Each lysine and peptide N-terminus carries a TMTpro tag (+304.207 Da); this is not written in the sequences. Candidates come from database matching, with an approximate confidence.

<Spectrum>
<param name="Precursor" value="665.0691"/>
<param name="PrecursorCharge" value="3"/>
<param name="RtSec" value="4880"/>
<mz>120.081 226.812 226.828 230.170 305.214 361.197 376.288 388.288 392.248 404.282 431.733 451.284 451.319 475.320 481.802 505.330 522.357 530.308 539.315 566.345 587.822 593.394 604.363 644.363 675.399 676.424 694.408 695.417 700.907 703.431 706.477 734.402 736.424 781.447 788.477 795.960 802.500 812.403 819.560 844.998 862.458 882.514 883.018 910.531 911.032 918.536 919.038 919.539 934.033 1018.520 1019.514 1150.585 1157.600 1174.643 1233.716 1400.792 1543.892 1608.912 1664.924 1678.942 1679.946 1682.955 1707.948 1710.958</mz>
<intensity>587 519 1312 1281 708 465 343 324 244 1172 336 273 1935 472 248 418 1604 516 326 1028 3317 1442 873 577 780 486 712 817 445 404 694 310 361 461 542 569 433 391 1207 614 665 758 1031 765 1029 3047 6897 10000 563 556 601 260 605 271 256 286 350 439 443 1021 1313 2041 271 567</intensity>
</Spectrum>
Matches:
1) VAEALRDDLLAAK	high, 99%
Mods: only the fixed ones; Molecular formula: C76[13C]14H155N19[15N]4O26; Monoisotopic mass: 1992.1865 Da; Mass error: -0.5 ppm; Matched intensity: 30%; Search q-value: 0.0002; Order taken from the database: R6-D7
Marked peaks:
ion	m/z
y1	451.319
y2	522.357
y3	593.394
y4	706.477
y5	819.560
y10^2+	695.417
b1	404.282
b2	475.320
b3	604.363
b4	675.399
b5	788.477
b7^2+	530.308
b8	1174.643
b8^2+	587.822
b9^2+	644.363
b10	1400.792
b10^2+	700.907
b11^2+	736.424
y2-17	505.330
b8-17	1157.600
a1	376.288
tag ion	305.214

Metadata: The proteins were cleaved with trypsin. MS/MS acquired on Orbitrap Fusion Lumos.